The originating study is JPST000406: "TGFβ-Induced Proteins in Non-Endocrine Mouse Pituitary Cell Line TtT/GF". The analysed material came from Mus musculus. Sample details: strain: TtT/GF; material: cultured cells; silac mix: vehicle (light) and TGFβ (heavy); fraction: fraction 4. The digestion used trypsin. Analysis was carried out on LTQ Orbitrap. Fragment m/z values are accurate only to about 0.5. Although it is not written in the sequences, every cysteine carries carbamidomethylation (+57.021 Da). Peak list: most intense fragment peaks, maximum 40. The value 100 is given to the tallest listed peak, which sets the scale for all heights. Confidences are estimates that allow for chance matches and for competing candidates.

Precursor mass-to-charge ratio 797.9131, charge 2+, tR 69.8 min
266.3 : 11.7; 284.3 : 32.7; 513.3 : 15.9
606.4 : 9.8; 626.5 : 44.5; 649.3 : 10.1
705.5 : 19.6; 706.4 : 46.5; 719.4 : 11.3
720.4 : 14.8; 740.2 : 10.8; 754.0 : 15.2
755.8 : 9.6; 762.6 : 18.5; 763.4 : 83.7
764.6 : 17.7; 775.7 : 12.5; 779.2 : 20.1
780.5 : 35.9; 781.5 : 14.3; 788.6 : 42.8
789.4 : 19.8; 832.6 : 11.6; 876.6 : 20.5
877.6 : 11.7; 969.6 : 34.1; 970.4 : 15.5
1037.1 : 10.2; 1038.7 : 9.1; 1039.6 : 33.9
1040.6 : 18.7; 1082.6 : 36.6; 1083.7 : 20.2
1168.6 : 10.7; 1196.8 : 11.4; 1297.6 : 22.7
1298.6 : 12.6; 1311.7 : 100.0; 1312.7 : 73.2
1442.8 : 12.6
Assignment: AIIEEYLHLNDMK(+6)
Confidence: confident
Mods: a heavy SILAC label on K13; Theoretical neutral mass: 1593.8168 Da; Intensity explained: 73%; Bonds covered: 11 of 12; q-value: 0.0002; From protein: Eukaryotic translation initiation factor 4 gamma 1 (Eif4g1, Q6NZJ6); Protein's organism: Mus musculus; Precursor neutral mass: 1593.812 Da; Order not shown by the fragments: none
Peak labels:
266.3 : 11.7 (y2-H2O); 284.3 : 32.7 (y2); 513.3 : 15.9 (y4)
606.4 : 9.8 (?); 626.5 : 44.5 (y5); 649.3 : 10.1 (y10 2+)
705.5 : 19.6 (?); 706.4 : 46.5 (?); 719.4 : 11.3 (b6)
720.4 : 14.8 (?); 740.2 : 10.8 (?); 754.0 : 15.2 (?)
755.8 : 9.6 (?); 762.6 : 18.5 (y12 2+); 763.4 : 83.7 (y6)
764.6 : 17.7 (?); 775.7 : 12.5 (?); 779.2 : 20.1 (?)
780.5 : 35.9 (?); 781.5 : 14.3 (?); 788.6 : 42.8 (precursor-H2O 2+)
789.4 : 19.8 (?); 832.6 : 11.6 (b7); 876.6 : 20.5 (y7)
877.6 : 11.7 (y7 isotope); 969.6 : 34.1 (b8); 970.4 : 15.5 (b8 isotope)
1037.1 : 10.2 (?); 1038.7 : 9.1 (?); 1039.6 : 33.9 (y8)
1040.6 : 18.7 (y8 isotope); 1082.6 : 36.6 (b9); 1083.7 : 20.2 (b9 isotope)
1168.6 : 10.7 (y9); 1196.8 : 11.4 (b10); 1297.6 : 22.7 (y10)
1298.6 : 12.6 (y10 isotope); 1311.7 : 100.0 (b11); 1312.7 : 73.2 (b11 isotope)
1442.8 : 12.6 (b12)